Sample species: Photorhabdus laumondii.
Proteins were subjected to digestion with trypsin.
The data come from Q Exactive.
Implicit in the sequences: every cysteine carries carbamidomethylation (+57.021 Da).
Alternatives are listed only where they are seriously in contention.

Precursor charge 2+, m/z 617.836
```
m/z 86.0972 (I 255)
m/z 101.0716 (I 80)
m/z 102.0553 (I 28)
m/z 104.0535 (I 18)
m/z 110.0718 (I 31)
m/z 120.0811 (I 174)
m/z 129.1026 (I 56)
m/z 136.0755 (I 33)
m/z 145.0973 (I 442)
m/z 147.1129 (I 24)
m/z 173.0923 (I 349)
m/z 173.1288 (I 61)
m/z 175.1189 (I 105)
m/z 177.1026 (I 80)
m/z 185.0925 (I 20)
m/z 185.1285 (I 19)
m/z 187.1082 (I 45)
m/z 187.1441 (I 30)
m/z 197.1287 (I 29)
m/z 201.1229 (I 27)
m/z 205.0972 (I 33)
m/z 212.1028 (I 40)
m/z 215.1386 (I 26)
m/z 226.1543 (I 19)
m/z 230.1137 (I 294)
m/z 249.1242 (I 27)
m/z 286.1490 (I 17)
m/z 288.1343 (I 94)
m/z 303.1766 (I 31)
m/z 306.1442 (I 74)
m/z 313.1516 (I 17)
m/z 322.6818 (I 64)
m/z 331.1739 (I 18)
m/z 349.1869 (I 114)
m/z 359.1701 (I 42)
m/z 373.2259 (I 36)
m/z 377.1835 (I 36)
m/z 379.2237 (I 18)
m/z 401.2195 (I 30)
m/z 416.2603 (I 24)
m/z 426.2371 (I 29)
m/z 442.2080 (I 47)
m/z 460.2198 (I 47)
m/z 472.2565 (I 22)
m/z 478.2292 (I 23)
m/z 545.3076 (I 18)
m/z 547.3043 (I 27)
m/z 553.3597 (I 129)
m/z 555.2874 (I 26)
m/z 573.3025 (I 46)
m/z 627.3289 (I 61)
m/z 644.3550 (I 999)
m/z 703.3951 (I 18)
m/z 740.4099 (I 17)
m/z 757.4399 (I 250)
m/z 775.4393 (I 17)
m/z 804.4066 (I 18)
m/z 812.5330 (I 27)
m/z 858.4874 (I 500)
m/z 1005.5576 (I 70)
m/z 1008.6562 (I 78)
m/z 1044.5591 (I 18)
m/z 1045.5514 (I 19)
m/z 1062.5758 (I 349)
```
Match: TAGFTLPMLQR
Assignment confidence: firm
Modified residues: none; Formula: C55H91N15O15S; Explained intensity: 85%; Source protein: ATP-dependent RNA helicase RhlE (rhlE, A0A6L9JL54); Protein positions: 52-62; Order not shown by the fragments: T1-A2
Labelled peaks:
y5: 644.3550
y7: 858.4874
a2: 145.0973
b2: 173.0923
y9: 1062.5758
b3: 230.1137
Imm-L/I: 86.0972
y6: 757.4399
Imm-F: 120.0811
a4: 349.1869
y1: 175.1189
internal GFT-H2O: 288.1343
Imm-Q: 101.0716
internal GF-CO: 177.1026
internal GFT: 306.1442
y8: 1005.5576
y5++: 322.6818
y5-NH3: 627.3289
b5-H2O: 460.2198
b6-H2O: 573.3025
b4-H2O: 359.1701
b3-H2O: 212.1028
b4: 377.1835
internal GF: 205.0972
y2: 303.1766
internal TL-CO: 187.1441
internal TL-H2O: 197.1287
internal FT: 249.1242
y4: 547.3043
internal TL: 215.1386
y3: 416.2603
b5: 478.2292
y9-NH3: 1045.5514
y9-H2O: 1044.5591
y6++: 379.2237
Imm-M: 104.0535
y2-NH3: 286.1490
y6-NH3: 740.4099